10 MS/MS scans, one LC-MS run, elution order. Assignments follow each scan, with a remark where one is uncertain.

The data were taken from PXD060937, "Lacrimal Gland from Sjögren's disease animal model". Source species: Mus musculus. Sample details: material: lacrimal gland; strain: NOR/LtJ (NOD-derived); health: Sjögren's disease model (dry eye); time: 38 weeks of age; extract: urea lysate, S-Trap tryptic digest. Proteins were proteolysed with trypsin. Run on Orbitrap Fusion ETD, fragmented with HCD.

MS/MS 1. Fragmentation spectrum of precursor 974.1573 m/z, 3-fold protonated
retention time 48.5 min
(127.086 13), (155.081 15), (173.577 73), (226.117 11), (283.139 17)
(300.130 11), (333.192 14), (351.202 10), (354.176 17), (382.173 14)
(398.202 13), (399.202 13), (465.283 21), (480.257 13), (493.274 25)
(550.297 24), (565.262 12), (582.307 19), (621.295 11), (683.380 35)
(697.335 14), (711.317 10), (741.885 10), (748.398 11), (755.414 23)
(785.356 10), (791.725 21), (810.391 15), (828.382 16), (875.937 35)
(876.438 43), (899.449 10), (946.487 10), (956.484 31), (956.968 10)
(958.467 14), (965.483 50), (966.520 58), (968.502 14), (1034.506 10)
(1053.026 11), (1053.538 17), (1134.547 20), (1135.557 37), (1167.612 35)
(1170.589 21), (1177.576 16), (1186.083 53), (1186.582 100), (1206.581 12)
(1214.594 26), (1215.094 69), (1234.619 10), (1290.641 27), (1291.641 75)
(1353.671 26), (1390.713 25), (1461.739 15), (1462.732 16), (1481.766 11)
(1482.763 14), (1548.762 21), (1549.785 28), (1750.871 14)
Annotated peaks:
683.38,y7
1167.61,y13
1353.67,y15 +GE
1481.77,y16 +K
1750.87,y19 +PGD
875.94,y19++
1186.08,y26++
1214.59,y27++ +G
155.08,b2 +GP
226.12,b3 +A
283.14,b4 +G
493.27,b6 +PI
550.30,b7 +G
1170.59,b14
1177.58,y26-NH3++
1549.79,b18-H2O
127.09,a2
465.28,a6
354.18,PAGQ internal
398.20,PGDK internal
876.44,y19++ 13C
1186.58,y26++ 13C
1215.09,y27++ 13C
1482.76,y16 13C
Ranking: {"GPAGPIGPP[Oxidation]GPAGQPGDKGEGGSP[Oxidation]GLP[Oxidation]GIAGPR": 0.30}

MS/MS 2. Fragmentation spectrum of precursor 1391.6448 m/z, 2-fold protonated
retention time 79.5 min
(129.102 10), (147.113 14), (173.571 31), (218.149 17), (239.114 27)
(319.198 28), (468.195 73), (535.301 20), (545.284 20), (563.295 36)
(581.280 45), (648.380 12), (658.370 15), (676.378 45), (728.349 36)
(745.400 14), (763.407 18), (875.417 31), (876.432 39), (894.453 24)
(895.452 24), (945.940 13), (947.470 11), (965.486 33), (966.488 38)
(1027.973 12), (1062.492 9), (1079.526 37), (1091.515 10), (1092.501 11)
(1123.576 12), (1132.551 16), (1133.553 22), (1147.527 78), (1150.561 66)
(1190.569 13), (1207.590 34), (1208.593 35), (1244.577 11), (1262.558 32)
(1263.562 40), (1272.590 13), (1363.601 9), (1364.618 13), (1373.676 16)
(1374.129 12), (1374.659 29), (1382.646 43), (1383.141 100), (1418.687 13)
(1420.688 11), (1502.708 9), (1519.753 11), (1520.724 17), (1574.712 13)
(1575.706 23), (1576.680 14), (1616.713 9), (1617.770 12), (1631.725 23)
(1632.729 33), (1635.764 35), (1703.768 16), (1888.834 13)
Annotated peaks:
147.11,y1 +K
218.15,y2 +A
319.20,y3 +T
1092.50,y9
1263.56,y11 +NG
1364.62,y12 +T
1575.71,y14 +PN
1632.73,y15 +G
1703.77,y16 +A
1888.83,y18 +AN
1272.59,y25++
239.11,b2 +HT
563.30,b6
676.38,b7 +L
763.41,b8 +S
894.45,b9 +M
965.49,b10 +A
1079.53,b11 +N
1150.56,b12 +A
1207.59,b13 +G
1418.69,b15 +PN
1519.75,b16 +T
129.10,y1-H2O
545.28,b6-H2O
658.37,b7-H2O
745.40,b8-H2O
876.43,b9-H2O
947.47,b10-H2O
1062.49,b11-NH3
1132.55,b12-H2O
1133.55,b12-NH3
1190.57,b13-NH3
1502.71,b16-NH3
1091.52,b22-H2O++
535.30,a6
648.38,a7
1382.65,prec-H2O++
1383.14,prec-NH3++
895.45,b9 13C
966.49,b10 13C
1208.59,b13 13C
Ranking: {"HTGPGILSMANAGPNTNGSQFFIC[Trioxidation]TAK": 0.80}

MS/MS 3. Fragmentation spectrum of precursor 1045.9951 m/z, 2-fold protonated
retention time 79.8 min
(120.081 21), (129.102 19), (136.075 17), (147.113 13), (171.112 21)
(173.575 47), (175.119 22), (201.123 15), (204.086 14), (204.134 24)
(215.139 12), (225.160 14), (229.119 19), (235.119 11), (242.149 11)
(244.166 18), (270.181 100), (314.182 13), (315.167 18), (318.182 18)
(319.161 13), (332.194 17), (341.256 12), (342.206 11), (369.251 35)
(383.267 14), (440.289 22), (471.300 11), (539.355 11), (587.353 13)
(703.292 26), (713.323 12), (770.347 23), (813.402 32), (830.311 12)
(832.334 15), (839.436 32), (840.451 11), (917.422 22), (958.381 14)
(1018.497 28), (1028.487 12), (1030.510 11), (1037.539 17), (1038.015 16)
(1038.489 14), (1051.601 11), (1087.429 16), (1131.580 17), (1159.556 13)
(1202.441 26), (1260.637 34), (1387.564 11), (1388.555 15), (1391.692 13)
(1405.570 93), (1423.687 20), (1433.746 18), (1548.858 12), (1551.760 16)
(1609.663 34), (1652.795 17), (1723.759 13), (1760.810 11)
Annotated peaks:
147.11,y1 +K
204.13,y2 +G
319.16,y3 +N[Deamidated]
713.32,y6 +HQE
770.35,y7 +G
917.42,y8 +F
1405.57,y12
703.29,y12++
1609.66,y14 +GF
171.11,b2 +GL
270.18,b3 +V
369.25,b4 +V
539.36,b6 +LG
129.10,y1-H2O
1387.56,y12-H2O
1388.56,y12-NH3
1028.49,b10-H2O
813.40,b15-H2O++
341.26,a4
318.18,LGF internal
120.08,imm. F
Ranking: {"GLVVLGFPC[Methylthio]NQFGHQEN[Deamidated]GK": 0.95}
Calculated monoisotopic mass: 2089.9714 Da

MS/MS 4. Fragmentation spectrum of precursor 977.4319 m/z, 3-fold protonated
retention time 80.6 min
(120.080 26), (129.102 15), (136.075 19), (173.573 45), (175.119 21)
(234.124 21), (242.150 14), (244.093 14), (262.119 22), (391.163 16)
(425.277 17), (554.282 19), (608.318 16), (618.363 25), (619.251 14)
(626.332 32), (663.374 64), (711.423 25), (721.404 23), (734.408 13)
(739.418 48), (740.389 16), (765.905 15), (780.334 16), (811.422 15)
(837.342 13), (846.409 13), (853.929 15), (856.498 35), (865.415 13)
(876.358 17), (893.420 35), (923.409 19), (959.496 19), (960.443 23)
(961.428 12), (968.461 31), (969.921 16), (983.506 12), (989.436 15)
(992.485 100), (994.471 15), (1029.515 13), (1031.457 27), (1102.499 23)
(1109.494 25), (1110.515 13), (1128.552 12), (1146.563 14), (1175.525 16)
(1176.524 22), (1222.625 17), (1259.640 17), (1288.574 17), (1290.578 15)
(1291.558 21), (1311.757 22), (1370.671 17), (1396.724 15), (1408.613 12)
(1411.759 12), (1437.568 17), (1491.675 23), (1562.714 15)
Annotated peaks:
175.12,y1 +R
554.28,y5
740.39,y7 +SV
811.42,y8 +A
1031.46,y10 +AC[Methylthio]
1102.50,y11 +A
1288.57,y13 +GE
1437.57,y14 +C[Methylthio]
969.92,y19++
780.33,b7
893.42,b8 +I
992.49,b9 +V
1146.56,b11 +PG
1259.64,b12 +L
1128.55,b11-H2O
136.08,imm. Y
Ranking: {"HVN[Deamidated]GQDQIVPGLYAC[Methylthio]GEAAC[Methylthio]ASVHGANR": 0.70, "HVNGQDQ[Deamidated]IVPGLYAC[Methylthio]GEAAC[Methylthio]ASVHGANR": 0.10, "HVNGQ[Deamidated]DQIVPGLYAC[Methylthio]GEAAC[Methylthio]ASVHGANR": 0.10}

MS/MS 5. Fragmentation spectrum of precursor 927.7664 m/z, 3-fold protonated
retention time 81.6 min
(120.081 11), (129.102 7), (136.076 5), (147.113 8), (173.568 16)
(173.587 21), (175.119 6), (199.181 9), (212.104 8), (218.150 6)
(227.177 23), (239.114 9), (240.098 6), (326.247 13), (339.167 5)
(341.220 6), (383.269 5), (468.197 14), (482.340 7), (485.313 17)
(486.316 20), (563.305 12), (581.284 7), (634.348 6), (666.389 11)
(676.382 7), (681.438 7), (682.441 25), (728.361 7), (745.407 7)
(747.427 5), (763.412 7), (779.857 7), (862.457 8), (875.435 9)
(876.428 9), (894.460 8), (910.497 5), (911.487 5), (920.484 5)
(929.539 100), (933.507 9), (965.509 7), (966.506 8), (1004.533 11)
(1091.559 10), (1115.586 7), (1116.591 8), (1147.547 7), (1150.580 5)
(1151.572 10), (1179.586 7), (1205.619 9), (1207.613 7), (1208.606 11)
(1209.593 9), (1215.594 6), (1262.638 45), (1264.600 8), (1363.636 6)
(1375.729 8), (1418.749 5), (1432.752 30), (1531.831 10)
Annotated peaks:
147.11,y1 +K
218.15,y2 +A
468.20,y4 +C[Methylthio]T
581.28,y5 +I
728.36,y6 +F
875.44,y7 +F
1147.55,y10 +GSQ
1363.64,y12 +TN[Deamidated]
239.11,b2 +HT
563.31,b6
676.38,b7 +L
763.41,b8 +S
894.46,b9 +M
965.51,b10 +A
1150.58,b12 +NA
1207.61,b13 +G
129.10,y1-H2O
745.41,b8-H2O
876.43,b9-H2O
120.08,imm. F
966.51,b10 13C
Ranking: {"HTGPGILSMANAGPNTN[Deamidated]GSQFFIC[Methylthio]TAK": 0.70, "HTGPGILSMANAGPN[Deamidated]TNGSQFFIC[Methylthio]TAK": 0.15}

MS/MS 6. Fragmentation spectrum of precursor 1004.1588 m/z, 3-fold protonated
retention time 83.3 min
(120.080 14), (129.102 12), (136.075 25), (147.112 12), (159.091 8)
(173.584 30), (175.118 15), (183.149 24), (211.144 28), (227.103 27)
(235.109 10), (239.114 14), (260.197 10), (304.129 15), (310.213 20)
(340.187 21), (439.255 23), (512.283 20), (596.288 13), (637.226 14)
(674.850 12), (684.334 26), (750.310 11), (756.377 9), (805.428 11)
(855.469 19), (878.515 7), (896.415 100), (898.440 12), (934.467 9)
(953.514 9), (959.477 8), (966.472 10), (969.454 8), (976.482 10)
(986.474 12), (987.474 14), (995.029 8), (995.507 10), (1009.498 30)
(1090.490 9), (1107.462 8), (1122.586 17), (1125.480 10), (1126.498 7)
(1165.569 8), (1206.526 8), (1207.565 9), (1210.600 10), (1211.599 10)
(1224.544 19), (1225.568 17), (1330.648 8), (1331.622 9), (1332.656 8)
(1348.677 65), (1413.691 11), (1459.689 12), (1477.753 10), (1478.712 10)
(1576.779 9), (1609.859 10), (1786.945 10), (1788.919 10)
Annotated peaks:
147.11,y1 +K
260.20,y2 +L
512.28,y4 +HD
684.33,y6 +GD
896.42,y8 +PD
1009.50,y9 +L
1122.59,y10 +I
1348.68,y12 +PE
674.85,y12++
1576.78,y14 +VE
1786.95,y16 +PI
235.11,b2 +YA
1125.48,b10
1224.54,b11 +V
129.10,y1-H2O
1330.65,y12-H2O
1459.69,y13-H2O
304.13,b3-H2O
1107.46,b10-H2O
1206.53,b11-H2O
183.15,PI-CO internal
211.14,PI internal
227.10,EP internal
310.21,IVP internal
340.19,PEI internal
439.26,PIVE internal
637.23,PDGDHD internal
136.08,imm. Y
Ranking: {"YASIC[Methylthio]QQN[Deamidated]GIVPIVEPEILPDGDHDLK": 0.80, "YASIC[Methylthio]Q[Deamidated]QNGIVPIVEPEILPDGDHDLK": 0.05, "YASIC[Methylthio]QQ[Deamidated]NGIVPIVEPEILPDGDHDLK": 0.05}

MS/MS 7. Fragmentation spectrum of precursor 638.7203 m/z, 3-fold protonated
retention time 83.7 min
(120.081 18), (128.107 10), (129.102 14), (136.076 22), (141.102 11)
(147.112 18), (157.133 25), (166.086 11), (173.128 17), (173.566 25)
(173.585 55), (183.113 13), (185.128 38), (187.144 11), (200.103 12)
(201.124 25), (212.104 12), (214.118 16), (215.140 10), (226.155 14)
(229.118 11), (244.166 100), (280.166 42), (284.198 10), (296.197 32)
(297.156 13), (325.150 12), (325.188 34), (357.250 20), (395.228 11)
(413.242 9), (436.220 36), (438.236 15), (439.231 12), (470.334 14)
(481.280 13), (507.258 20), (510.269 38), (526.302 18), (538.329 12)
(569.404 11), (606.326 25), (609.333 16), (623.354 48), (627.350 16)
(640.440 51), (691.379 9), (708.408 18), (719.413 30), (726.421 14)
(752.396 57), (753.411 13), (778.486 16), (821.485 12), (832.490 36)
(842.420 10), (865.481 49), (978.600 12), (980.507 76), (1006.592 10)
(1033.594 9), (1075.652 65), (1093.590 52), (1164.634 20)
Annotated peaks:
147.11,y1 +K
244.17,y2 +P
357.25,y3 +L
470.33,y4 +L
569.40,y5 +V
640.44,y6 +A
978.60,y9 +N[Ammonia-loss]IQ
1075.65,y10 +P
538.33,y10++
201.12,b2 +VT
627.35,b7
726.42,b8 +V
129.10,y1-H2O
226.16,y2-H2O
183.11,b2-H2O
296.20,b3-H2O
609.33,b7-H2O
708.41,b8-H2O
821.49,b9-H2O
173.13,a2
214.12,GGV internal
284.20,AVL internal
436.22,PN[Ammonia-loss]IQ internal
507.26,PN[Ammonia-loss]IQA internal
606.33,PN[Ammonia-loss]IQAV internal
Ranking: {"VTIAQGGVLPN[Ammonia-loss]IQAVLLPK": 0.55, "VTIAQGGVLPNIQ[Ammonia-loss]AVLLPK": 0.20}

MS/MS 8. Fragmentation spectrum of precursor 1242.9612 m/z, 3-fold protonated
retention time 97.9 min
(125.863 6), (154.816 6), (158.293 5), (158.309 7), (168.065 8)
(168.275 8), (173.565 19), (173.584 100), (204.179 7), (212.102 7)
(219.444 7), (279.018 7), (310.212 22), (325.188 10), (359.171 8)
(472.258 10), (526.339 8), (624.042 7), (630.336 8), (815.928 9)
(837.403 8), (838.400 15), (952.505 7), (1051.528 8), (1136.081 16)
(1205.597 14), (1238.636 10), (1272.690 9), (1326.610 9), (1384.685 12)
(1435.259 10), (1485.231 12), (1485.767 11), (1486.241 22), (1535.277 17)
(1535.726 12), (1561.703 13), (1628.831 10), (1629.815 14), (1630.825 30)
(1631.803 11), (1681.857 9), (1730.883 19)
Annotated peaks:
1561.70,y13
1136.08,y20++
1384.69,y24++
1535.28,y27++ +VTT
325.19,b3 +IPN
472.26,b4 +F
Ranking: {"IPNFWVTTFVNHPQ[Deamidated]VSALLGEEDEEALHYLTR": 0.25, "IPNFWVTTFVN[Deamidated]HPQVSALLGEEDEEALHYLTR": 0.10, "IPNFWVTTFVNHPQVSALLGEEDEEALHYLTR as its M+1 isotope": 0.05}

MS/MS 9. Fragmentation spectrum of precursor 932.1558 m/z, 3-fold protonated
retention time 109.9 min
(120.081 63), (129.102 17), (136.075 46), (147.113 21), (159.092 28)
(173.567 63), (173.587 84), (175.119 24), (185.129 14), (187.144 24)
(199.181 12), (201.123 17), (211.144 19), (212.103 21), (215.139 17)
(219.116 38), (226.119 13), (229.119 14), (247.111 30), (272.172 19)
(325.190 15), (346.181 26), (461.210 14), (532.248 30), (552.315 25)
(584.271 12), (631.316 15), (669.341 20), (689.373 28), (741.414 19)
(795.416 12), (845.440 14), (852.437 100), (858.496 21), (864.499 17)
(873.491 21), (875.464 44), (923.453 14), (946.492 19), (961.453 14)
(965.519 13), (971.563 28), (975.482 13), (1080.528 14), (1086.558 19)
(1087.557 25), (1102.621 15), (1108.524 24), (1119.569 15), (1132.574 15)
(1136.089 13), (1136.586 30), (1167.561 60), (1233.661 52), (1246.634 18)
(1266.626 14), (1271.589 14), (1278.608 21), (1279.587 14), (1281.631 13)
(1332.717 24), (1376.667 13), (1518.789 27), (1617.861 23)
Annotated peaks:
147.11,y1 +K
864.50,y7
1167.56,y10 +PGC[Methylthio]
584.27,y10++
1246.63,y23++
215.14,b2 +TI
858.50,b9
129.10,y1-H2O
1278.61,y11-NH3
1281.63,y24-NH3++
741.41,b8-H2O
187.14,a2
136.08,imm. Y
Ranking: {"TISSSLAVVDLIDAIQPGC[Methylthio]INYDLVK as its M+1 isotope": 0.30}

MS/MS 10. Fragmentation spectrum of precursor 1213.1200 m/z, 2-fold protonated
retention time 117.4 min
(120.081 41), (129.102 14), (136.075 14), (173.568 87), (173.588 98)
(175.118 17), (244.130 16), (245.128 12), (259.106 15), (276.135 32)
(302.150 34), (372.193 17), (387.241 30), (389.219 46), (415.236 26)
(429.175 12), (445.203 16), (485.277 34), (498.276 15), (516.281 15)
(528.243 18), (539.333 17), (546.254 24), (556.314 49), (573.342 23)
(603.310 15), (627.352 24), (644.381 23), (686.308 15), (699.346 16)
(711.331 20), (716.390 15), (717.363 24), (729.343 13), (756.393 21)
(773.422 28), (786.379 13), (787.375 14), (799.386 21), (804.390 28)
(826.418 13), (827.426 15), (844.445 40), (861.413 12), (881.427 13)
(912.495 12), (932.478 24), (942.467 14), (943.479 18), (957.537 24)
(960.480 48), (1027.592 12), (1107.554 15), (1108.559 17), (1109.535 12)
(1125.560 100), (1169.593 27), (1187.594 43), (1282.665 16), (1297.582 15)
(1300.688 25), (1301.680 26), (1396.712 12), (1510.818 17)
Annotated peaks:
711.33,y7
881.43,y9 +GI
1125.56,y11 +PF
276.14,b2 +QF
389.22,b3 +L
573.34,b5 +LA
644.38,b6 +A
773.42,b7 +E
844.45,b8 +A
957.54,b9 +I
1187.59,b11 +DD
1300.69,b12 +I
1107.55,y11-H2O
259.11,b2-NH3
372.19,b3-NH3
485.28,b4-NH3
556.31,b5-NH3
627.35,b6-NH3
756.39,b7-NH3
827.43,b8-NH3
1169.59,b11-H2O
1282.67,b12-H2O
244.13,SGV internal
245.13,PF internal
302.15,PFG internal
415.24,IPFG internal
516.28,PFGIT internal
120.08,imm. F
1108.56,y11-H2O 13C
1301.68,b12 13C
Ranking: {"QFLLAAEAIDDIPFGITSNSGVF": 0.99}
Calculated monoisotopic mass: 2424.2213 Da